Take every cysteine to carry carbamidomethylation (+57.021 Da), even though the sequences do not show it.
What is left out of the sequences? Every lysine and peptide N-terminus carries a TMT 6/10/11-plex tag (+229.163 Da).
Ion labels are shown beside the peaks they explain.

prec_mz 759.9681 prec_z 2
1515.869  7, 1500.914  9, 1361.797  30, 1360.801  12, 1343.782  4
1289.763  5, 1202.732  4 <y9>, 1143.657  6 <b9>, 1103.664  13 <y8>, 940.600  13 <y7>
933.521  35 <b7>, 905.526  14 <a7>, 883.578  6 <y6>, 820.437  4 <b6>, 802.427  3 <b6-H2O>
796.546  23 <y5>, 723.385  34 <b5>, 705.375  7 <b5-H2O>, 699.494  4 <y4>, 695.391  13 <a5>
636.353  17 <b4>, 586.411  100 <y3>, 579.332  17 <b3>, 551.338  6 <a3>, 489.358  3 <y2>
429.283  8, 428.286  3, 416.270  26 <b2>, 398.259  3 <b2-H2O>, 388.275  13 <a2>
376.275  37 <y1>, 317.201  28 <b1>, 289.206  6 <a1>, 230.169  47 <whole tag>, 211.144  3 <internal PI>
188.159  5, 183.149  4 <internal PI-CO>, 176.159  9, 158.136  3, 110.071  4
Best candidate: SVYGSPIPLK
Certainty: 99%
Mods: only the fixed ones | Formula: C66[13C]8H121N13[15N]2O18 | Precursor mass error: -0.4 ppm | Intensity explained: 83% | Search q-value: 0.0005 | Protein: Proteasome subunit alpha type (NEMVEDRAFT_v1g235516, A7SIA2) | Species: Nematostella vectensis | Observed mass: 1517.922 Da | Residues whose order the peaks leave open: none

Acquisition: The biological material was derived from Nematostella vectensis. Experimental condition: material: decellularized mesoglea (extracellular matrix). Enzyme used for proteolysis: trypsin. These spectra were measured on Q Exactive.